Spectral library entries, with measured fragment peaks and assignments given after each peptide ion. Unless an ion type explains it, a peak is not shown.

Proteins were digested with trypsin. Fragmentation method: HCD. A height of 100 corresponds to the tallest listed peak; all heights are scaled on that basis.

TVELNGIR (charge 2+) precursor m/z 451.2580
    72.081=27 (V immonium)
    74.061=9 (a1)
    84.045=4 (E-H2O immonium)
    86.097=21 (L/I immonium)
    102.055=2 (E immonium)
    143.118=3 (internal GI-CO)
    158.092=2 (y1-NH3)
    171.113=2 (internal GI)
    173.128=100 (a2)
    175.119=12 (y1)
    201.123=28 (b2)
    229.118=2 (internal VE)
    330.165=3 (b3)
    345.224=4 (y3)
    442.242=3 (y4-NH3)
    459.267=7 (y4)
    572.350=13 (y5)
    683.380=4 (y6-H2O)
    701.393=46 (y6)
Estimated confidence: 99%

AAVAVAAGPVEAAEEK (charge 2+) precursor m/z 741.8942
    115.087=7 (a2)
    143.082=20 (b2)
    143.118=12 (internal AV-CO)
    169.134=9 (internal PV-CO)
    171.113=22 (internal AV)
    197.128=26 (internal PV)
    242.150=92 (b3)
    270.181=7 (internal VAV)
    276.155=9 (y2)
    285.192=16 (a4)
    313.187=100 (b4)
    326.170=8 (internal PVE)
    341.218=12 (internal AVAV)
    384.263=9 (a5)
    412.255=30 (b5)
    476.235=14 (y4)
    483.293=25 (b6)
    547.272=18 (y5)
    554.330=14 (b7)
    676.316=15 (y6)
    872.435=37 (y8)
    929.457=91 (y9)
    1000.494=55 (y10)
    1071.531=80 (y11)
    1170.600=25 (y12)
    1241.638=13 (y13)
Estimated confidence: 99%

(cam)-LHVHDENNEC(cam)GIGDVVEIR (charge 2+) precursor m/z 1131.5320
    175.119=30 (y1)
    209.139=11 (internal HV-CO)
    237.134=16 (internal HV)
    253.093=14 (internal HD)
    280.176=17 (a2)
    288.202=48 (y2)
    308.171=100 (b2)
    407.239=43 (b3)
    417.245=15 (y3)
    516.309=16 (y4)
    544.297=14 (b4)
    615.381=72 (y5)
    659.327=19 (b5)
    787.430=36 (y7)
    928.415=32 (y16++)
    957.537=20 (y9)
    977.948=17 (y17++)
    1046.480=29 (y18++)
    1117.565=25 (y10)
    1122.526=20 (parent-H2O++)
    1123.020=46 (parent-NH3++)
    1145.498=11 (b9)
    1246.611=13 (y11)
    1360.656=20 (y12)
    1474.692=23 (y13)
    1603.736=38 (y14)
    1647.680=18 (b14)
    1718.762=44 (y15)
    1855.821=76 (y16)
    1954.895=32 (y17)
Estimated confidence: 85%